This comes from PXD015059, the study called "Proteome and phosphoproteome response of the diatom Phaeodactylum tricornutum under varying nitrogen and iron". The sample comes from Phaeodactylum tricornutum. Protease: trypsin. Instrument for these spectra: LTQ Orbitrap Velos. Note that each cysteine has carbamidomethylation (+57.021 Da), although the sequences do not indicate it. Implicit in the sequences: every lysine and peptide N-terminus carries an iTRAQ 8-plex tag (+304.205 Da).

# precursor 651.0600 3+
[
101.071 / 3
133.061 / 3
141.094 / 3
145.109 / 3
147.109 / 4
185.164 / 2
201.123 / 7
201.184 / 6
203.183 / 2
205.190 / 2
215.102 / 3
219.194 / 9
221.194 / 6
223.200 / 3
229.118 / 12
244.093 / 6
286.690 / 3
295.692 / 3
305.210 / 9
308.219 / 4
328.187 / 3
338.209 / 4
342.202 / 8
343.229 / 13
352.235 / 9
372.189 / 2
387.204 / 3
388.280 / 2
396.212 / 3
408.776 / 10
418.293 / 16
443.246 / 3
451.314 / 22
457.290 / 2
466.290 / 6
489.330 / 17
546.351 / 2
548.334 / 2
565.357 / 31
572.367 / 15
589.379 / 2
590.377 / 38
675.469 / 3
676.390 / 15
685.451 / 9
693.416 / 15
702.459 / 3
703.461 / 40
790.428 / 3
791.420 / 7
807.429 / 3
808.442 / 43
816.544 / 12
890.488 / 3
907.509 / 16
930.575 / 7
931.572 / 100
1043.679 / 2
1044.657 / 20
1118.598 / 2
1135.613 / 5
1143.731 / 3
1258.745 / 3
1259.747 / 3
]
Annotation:
mz,ion
451.31,y1+
565.36,y2+
693.42,y3+
808.44,y4+
907.51,y5+
1135.61,y7+
418.29,b1+
489.33,b2+
590.38,b3+
703.46,b4+
816.54,b5+
931.57,b6+
1044.66,b7+
1143.73,b8+
1258.75,b9+
548.33,y2-NH3+
676.39,y3-NH3+
790.43,y4-H2O+
791.42,y4-NH3+
396.21,y4-NH3++
890.49,y5-NH3+
1118.60,y7-NH3+
572.37,b3-H2O+
685.45,b4-H2O+
675.47,a4+
201.12,int. ID-CO
215.10,int. VD
229.12,int. ID
244.09,int. DQ
328.19,int. DIV
342.20,int. IID
443.25,int. TIID
101.07,immonium Q
305.21,whole tag
1259.75,b9+ M+1
Putative IDs:
  LATIIDIVDQNK, probability 0.99
Modifications: only the fixed ones; Calculated mass: 1950.1611 Da; Precursor error: -1.5 ppm; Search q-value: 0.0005; Protein: Large ribosomal subunit protein eL14 domain-containing protein (PTTT1_LOCUS45614, A0A8J9SEM6); Position in protein: 24-35; Taxon: Phaeodactylum tricornutum; Precursor neutral mass: 1950.158 Da; Order not fixed by the main ion series: none